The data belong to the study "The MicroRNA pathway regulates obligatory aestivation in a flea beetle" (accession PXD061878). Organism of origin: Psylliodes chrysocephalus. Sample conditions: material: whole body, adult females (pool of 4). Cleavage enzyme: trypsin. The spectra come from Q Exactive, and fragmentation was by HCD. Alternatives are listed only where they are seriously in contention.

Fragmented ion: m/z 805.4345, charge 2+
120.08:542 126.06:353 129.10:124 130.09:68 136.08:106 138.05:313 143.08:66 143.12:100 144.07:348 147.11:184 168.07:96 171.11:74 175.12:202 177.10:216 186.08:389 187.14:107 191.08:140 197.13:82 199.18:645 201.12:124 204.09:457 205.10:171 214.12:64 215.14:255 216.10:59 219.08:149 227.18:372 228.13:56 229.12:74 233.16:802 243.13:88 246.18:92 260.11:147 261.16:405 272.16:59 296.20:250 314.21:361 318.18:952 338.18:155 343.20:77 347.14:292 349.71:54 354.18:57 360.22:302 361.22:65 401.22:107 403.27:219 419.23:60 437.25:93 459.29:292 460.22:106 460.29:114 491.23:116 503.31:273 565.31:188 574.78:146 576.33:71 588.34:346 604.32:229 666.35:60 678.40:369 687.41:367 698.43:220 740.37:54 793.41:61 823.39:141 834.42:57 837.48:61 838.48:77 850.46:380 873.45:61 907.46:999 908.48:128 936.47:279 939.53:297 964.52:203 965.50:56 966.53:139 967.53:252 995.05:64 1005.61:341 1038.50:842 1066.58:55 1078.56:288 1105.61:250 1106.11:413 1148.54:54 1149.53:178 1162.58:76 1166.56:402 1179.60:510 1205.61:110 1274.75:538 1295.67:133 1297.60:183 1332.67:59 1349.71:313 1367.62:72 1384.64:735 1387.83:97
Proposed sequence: LFGLTNNYVEVNVK (confidence 0.99)
Precursor error: +2.0 ppm
Intensity explained: 28%
Bonds covered: 11 of 13
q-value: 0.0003
Neutral mass: 1608.854 Da
Fragment ions:
- 120.08: immonium F
- 129.10: y(1)-H2O
- 130.09: y(1)-NH3
- 136.08: immonium Y
- 147.11: y(1)
- 233.16: a(2)
- 246.18: y(2)
- 261.16: b(2)
- 272.16: int(GLT)
- 318.18: b(3)
- 343.20: y(3)-NH3
- 360.22: y(3)
- 419.23: int(FGLT)
- 459.29: y(4)
- 588.34: y(5)
- 666.35: y(12)-H2O^2+
- 687.41: y(6)
- 740.37: y(13)-NH3^2+
- 964.52: y(8)
- 1078.56: y(9)
- 1162.58: y(10)-NH3
- 1179.60: y(10)
- 1332.67: y(12)-NH3
- 1349.71: y(12)
Likely co-fragmented peptide: IISMQMGGDLGAVYR, 2+, precursor 805.91. Ions: y(1) 175.12, b(2) 227.18, b(3) 314.21, y(2) 338.18, y(3) 437.25, y(5) 565.31, y(6) 678.40, y(9) 907.46, y(10) 1038.50, y(11) 1166.56, y(12) 1297.60, y(13) 1384.64